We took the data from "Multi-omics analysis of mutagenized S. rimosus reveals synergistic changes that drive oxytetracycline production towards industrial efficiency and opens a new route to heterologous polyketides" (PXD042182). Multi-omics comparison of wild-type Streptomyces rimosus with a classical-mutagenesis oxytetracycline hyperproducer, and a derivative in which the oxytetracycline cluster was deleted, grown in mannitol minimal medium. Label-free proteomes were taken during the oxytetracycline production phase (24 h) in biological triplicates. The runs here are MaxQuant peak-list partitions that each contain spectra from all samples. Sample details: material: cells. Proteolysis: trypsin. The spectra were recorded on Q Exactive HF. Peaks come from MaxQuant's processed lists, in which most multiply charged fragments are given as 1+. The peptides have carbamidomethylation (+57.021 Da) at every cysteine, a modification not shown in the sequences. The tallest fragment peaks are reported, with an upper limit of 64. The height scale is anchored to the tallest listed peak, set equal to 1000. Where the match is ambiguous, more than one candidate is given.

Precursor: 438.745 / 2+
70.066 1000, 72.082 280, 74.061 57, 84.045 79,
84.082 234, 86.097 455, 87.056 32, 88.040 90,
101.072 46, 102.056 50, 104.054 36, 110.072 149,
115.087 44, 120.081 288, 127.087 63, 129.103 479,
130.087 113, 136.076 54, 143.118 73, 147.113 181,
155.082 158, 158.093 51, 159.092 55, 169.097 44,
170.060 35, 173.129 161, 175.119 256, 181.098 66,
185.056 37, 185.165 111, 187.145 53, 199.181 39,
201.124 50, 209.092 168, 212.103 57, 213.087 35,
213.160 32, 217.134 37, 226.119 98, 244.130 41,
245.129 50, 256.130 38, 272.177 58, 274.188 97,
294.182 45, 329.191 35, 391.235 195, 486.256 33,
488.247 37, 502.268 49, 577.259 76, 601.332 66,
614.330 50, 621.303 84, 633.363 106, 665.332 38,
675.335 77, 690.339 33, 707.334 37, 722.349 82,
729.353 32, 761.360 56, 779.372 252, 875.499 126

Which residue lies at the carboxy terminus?
It is lysine (K).

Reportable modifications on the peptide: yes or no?
Nope.

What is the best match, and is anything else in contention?
DKLEPFK
Assignment confidence: 0.95

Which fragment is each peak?
y1 at 147.113 | y2 at 294.182 | y3 at 391.235 | y5 at 633.363 | b2 at 244.130 | b4 at 486.256 | y1-18 at 129.103 | y1-17 at 130.087 | y4-18 at 502.268 | b2-18 at 226.119 | a1 at 88.040 | immonium P at 70.066 | immonium E-18 at 84.045 | immonium K-17 at 84.082 | immonium L/I at 86.097 | immonium E at 102.056 | immonium F at 120.081

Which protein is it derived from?
Acyl-homoserine lactone acylase QuiP (quiP, A0ABY3Z5H8), residues 445 to 451.